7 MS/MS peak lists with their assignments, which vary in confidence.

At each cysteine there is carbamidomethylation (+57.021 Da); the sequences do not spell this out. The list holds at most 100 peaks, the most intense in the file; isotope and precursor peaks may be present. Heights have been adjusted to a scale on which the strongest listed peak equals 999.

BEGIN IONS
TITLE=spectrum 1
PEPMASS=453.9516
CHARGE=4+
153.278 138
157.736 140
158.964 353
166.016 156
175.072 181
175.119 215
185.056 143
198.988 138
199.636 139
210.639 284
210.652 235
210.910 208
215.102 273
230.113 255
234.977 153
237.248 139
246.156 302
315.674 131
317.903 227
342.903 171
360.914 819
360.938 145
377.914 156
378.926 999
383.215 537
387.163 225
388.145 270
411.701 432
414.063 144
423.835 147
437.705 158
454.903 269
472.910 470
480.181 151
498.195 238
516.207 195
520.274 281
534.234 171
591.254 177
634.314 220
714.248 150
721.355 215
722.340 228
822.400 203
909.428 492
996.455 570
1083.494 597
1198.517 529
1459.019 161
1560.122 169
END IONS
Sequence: N[+0.9840]GNTQVDSSSTSNHHAR
Conf.: 75%
Runners-up: NGN[+0.9840]TQVDSSSTSNHHAR (10%); something unlisted (15%)
Taxon: Candidatus Nitrosocaldus; Observed mass: 1811.777 Da
Annotation, assuming the first: 1083.494 y(10), 996.455 y(9), 383.215 y(3), 1198.517 y(11), 909.428 y(8), 411.701 y(7) 2+, 246.156 y(2), 520.274 y(4), 215.102 internal VD, 388.145 b(4), 230.113 internal TQ, 498.195 b(5)-H2O, 634.314 y(5), 175.119 y(1), 721.355 y(6), 822.400 y(7), 516.207 b(5), 175.072 internal SS, 591.254 y(11)-NH3 2+

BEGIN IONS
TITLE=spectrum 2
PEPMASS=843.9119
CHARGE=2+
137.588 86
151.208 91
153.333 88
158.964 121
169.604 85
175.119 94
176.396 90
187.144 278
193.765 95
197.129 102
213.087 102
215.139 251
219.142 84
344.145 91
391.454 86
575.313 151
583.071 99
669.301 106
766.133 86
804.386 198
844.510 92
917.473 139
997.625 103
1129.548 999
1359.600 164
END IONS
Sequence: LTLDDPDLNDDATIR
Conf.: 99%
Mods: none; Calculated mass: 1685.8108 Da; Taxon: Candidatus Nitrosocaldus; Observed mass: 1685.809 Da; Specificity: one end was not made by the enzyme
Annotation: 1129.548 y(10), 187.144 a(2), 215.139 b(2), 804.386 y(7), 1359.600 y(12), 575.313 y(5), 917.473 y(8), 197.129 b(2)-H2O, 213.087 internal DP, 175.119 y(1), 344.145 internal LDD

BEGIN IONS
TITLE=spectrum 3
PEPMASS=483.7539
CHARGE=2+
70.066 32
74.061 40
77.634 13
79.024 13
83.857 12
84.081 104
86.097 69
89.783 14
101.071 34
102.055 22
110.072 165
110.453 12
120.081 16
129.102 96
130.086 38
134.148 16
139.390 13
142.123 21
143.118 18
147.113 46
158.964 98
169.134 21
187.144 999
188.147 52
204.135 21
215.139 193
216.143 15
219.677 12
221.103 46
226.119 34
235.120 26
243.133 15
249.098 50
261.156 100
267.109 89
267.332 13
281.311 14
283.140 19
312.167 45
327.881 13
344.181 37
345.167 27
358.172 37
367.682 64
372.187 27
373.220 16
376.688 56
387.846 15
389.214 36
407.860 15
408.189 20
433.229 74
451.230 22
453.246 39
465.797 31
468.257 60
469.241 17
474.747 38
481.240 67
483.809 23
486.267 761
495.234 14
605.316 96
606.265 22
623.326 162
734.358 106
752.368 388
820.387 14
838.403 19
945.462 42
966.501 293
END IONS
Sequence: TIEHPQGGK
Conf.: 99%
Mods: none; Calculated mass: 965.4930 Da; Taxon: Candidatus Nitrosocaldus; Observed mass: 965.493 Da; Specificity: one end was not made by the enzyme
Annotation: 187.144 a(2), 486.267 y(5), 752.368 y(7), 966.501 precursor, 215.139 b(2), 110.072 imm(H), 623.326 y(6), 734.358 y(7)-H2O, 84.081 imm(K-NH3), 261.156 y(3), 129.102 y(1)-H2O, 267.109 internal EH, 433.229 y(8) 2+, 86.097 imm(L/I), 481.240 b(4), 367.682 y(7)-H2O 2+, 376.688 y(7) 2+, 188.147 a(2) isotope, 249.098 internal EH-H2O, 147.113 y(1), 312.167 y(6) 2+, 74.061 a(1), 453.246 a(4), 130.086 y(1)-NH3, 474.747 precursor-H2O 2+, 344.181 b(3), 389.214 y(4), 101.071 imm(Q), 226.119 internal PQ, 70.066 imm(P), 372.187 y(4)-NH3, 345.167 b(6)-NH3 2+, 235.120 internal HP, 102.055 imm(E), 204.135 y(2), 283.140 internal PQG, 469.241 y(5)-NH3, 243.133 internal IE, 216.143 b(2) isotope, 820.387 b(8)

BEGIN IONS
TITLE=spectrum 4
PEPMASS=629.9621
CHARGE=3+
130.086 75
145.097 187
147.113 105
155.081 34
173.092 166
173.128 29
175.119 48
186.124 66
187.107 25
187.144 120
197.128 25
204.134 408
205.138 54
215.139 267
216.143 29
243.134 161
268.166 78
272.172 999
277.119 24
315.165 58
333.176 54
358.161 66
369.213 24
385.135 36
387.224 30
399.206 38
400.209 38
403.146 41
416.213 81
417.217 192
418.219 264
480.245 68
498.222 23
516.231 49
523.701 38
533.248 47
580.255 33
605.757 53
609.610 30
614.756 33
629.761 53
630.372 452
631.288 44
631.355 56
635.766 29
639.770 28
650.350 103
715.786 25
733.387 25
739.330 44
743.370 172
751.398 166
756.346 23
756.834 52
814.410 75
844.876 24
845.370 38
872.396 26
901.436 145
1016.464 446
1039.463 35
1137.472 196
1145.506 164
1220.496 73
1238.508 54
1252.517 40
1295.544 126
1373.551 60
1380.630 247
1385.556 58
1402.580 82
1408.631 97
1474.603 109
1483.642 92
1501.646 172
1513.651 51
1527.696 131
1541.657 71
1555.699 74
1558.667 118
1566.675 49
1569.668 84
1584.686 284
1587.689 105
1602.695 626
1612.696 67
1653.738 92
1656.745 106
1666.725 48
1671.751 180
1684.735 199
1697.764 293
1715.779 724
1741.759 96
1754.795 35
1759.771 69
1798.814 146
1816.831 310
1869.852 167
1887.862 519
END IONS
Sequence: ATLTVNETGPDTGIFEGK and a potassium ion in place of a proton (+37.956 Da), position not fixed by the fragments
Conf.: 90%
Taxon: Candidatus Nitrosocaldus; Observed mass: 1886.864 Da
Annotation: 1715.779 y(16), 1602.695 y(15), 1887.862 precursor, 204.134 y(2), 1816.831 y(17), 1697.764 y(16)-H2O, 1584.686 y(15)-H2O, 215.139 internal TL, 1380.630 a(14), 1684.735 b(16), 1137.472 b(11), 145.097 a(2), 1501.646 y(14), 173.092 b(2), 751.398 y(7), 1798.814 y(17)-H2O, 1527.696 a(15), 1295.544 b(13), 187.144 internal TL-CO, 1656.745 a(16), 147.113 y(1), 650.350 y(6), 1408.631 b(14), 1741.759 b(17), 1483.642 y(14)-H2O, 1402.580 y(13), 268.166 b(3)-H2O, 130.086 y(1)-NH3, 1555.699 b(15), 1220.496 b(12)-H2O, 480.245 y(4), 186.124 y(2)-H2O, 1385.556 y(13)-NH3, 315.165 y(3)-H2O, 333.176 y(3), 1238.508 b(12), 205.138 y(2) isotope, 1666.725 b(16)-H2O, 155.081 b(2)-H2O, 580.255 y(11) 2+, 387.224 b(4), 216.143 internal TL isotope, 635.766 y(12)-H2O 2+, 733.387 y(7)-H2O, 187.107 y(2)-NH3, 197.128 internal TL-H2O, 369.213 b(4)-H2O, 277.119 internal FE

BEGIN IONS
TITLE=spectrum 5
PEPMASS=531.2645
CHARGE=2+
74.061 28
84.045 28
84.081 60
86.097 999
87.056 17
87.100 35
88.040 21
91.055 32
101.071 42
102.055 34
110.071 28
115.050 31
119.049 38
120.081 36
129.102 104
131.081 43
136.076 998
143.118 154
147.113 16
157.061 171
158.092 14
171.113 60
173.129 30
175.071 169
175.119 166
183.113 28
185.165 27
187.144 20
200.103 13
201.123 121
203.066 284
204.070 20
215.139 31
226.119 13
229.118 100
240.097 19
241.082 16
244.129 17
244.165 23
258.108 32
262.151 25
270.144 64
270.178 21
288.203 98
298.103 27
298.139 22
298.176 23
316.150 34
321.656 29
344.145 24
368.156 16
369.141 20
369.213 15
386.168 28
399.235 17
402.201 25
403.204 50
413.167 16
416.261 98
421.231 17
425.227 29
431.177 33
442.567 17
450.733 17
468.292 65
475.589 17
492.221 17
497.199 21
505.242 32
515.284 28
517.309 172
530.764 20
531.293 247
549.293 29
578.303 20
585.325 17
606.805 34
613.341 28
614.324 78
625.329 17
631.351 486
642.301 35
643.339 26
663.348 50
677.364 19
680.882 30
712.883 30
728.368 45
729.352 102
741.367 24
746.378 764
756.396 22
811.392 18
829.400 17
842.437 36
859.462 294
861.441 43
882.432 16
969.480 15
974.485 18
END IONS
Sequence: SDLDNTQIR
Conf.: 99%
Mods: none; Calculated mass: 1060.5149 Da; Taxon: Candidatus Nitrosocaldus; Observed mass: 1060.514 Da; Specificity: one end was not made by the enzyme
Annotation: 86.097 imm(L/I), 746.378 y(6), 631.351 y(5), 859.462 y(7), 203.066 b(2), 517.309 y(4), 175.071 a(2), 175.119 y(1), 201.123 internal DL-CO, 729.352 y(6)-NH3, 229.118 internal DL, 288.203 y(2), 416.261 y(3), 614.324 y(5)-NH3, 728.368 y(6)-H2O, 101.071 imm(Q), 842.437 y(7)-NH3, 87.100 imm(L/I) isotope, 316.150 b(3), 431.177 b(4), 613.341 y(5)-H2O, 74.061 imm(T), 84.045 imm(Q-NH3), 344.145 internal DLD, 298.139 b(3)-H2O, 88.040 imm(D), 204.070 b(2) isotope, 974.485 y(8), 399.235 y(3)-NH3, 421.231 y(7)-H2O 2+, 87.056 imm(N), 413.167 b(4)-H2O, 158.092 y(1)-NH3

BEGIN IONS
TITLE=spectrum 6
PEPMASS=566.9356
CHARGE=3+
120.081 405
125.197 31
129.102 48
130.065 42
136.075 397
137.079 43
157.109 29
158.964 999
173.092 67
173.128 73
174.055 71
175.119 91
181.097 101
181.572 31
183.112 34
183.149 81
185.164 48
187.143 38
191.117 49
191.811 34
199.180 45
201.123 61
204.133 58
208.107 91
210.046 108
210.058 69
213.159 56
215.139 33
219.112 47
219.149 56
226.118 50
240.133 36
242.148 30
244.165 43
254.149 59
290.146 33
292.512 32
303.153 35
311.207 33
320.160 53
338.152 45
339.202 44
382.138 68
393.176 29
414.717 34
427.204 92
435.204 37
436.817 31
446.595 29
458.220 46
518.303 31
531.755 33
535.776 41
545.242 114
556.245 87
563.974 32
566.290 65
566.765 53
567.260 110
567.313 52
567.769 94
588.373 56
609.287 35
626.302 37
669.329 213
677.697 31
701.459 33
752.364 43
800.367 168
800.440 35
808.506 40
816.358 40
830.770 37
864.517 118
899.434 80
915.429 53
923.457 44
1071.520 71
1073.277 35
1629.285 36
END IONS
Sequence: YW[+31.9898]VTAFVMLEHDR
Conf.: 80%
Runners-up: something unlisted (20%)
Observed mass: 1697.785 Da
Annotation: 120.081 imm(F), 136.075 imm(Y), 669.329 y(5), 800.367 b(6), 427.204 y(3), 175.119 y(1), 556.245 y(4), 899.434 b(7), 382.138 b(2), 320.160 internal TAF, 137.079 imm(Y) isotope, 290.146 y(2), 157.109 y(1)-H2O

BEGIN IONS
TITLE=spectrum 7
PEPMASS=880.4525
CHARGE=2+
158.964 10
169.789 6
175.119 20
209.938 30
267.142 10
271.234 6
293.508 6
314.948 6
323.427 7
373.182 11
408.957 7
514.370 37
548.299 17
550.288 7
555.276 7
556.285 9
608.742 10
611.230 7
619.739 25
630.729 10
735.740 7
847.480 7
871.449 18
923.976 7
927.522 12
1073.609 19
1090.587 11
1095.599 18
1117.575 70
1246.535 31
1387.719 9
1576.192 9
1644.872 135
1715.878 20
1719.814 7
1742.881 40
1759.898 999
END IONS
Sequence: DRTPAEYGPGSDLLLR
Conf.: 90%
Mods: none; Calculated mass: 1758.8901 Da; Taxon: Candidatus Nitrosocaldus; Observed mass: 1758.890 Da; Specificity: one end was not made by the enzyme
Annotation: 1759.898 precursor, 1644.872 y(15), 514.370 y(4), 1246.535 b(12), 175.119 y(1), 871.449 precursor-H2O 2+, 927.522 y(9), 1090.587 y(10), 373.182 b(3), 1387.719 y(13)

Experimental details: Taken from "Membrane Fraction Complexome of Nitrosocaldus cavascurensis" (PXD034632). Organism of origin: Candidatus Nitrosocaldus cavascurensis. Digestion enzyme: trypsin. Instrument of acquisition: Q Exactive HF. The peak lists were processed by MaxQuant, which moves fragments of known charge to their 1+ m/z.